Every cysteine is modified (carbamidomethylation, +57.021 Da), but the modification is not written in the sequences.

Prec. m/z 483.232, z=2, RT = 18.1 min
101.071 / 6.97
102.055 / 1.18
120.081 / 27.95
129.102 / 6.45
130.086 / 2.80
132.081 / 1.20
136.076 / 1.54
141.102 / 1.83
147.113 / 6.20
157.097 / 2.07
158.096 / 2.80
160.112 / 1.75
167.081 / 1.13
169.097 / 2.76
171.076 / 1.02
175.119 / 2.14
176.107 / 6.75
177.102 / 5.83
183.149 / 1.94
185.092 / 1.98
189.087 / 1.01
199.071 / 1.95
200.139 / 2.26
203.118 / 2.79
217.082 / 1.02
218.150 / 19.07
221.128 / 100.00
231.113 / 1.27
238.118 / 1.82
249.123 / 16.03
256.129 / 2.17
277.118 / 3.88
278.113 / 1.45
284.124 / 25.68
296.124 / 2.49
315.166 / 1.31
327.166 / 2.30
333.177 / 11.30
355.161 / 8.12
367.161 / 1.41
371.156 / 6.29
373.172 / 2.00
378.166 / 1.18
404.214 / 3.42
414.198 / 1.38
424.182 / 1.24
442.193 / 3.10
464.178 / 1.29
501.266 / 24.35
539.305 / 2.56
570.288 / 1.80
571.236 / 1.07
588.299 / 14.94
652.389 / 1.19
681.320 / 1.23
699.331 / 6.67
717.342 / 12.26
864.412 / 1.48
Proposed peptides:
1. TFESPADAK (0.99)
PTMs: none
Calculated mass: 964.4502 Da
Share of listed intensity explained: 85%
Backbone bonds with an ion: 8 of 8
Neutral mass: 964.449 Da
Residues whose order the peaks leave open: none
Peak identities: 147.113 [y1], 218.150 [y2], 333.177 [y3], 404.214 [y4], 501.266 [y5], 588.299 [y6], 717.342 [y7], 864.412 [y8], 249.123 [b2], 378.166 [b3], 129.102 [y1-18], 130.086 [y1-17], 200.139 [y2-18], 315.166 [y3-18], 570.288 [y6-18], 699.331 [y7-18], 231.113 [b2-18], 221.128 [a2], 141.102 [internal-PA-28], 157.097 [internal-SP-28], 167.081 [internal-SP-18], 169.097 [internal-PA], 185.092 [internal-SP], 189.087 [internal-ES-28], 199.071 [internal-ES-18], 217.082 [internal-ES], 238.118 [internal-SPA-18], 256.129 [internal-SPA], 277.118 [internal-FE], 284.124 [internal-PAD], 355.161 [internal-PADA], 371.156 [internal-SPAD], 102.055 [immonium E], 120.081 [immonium F]

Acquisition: In terms of species, the sample is from Homo sapiens. Recorded for this sample: clinical group: histologically normal; time: adult; material: monocytes; extract: basic reversed-phase peptide fractionation; method: basic reversed-phase fractionation, LTQ Orbitrap Velos; fraction: 09. Acquired with HCD fragmentation.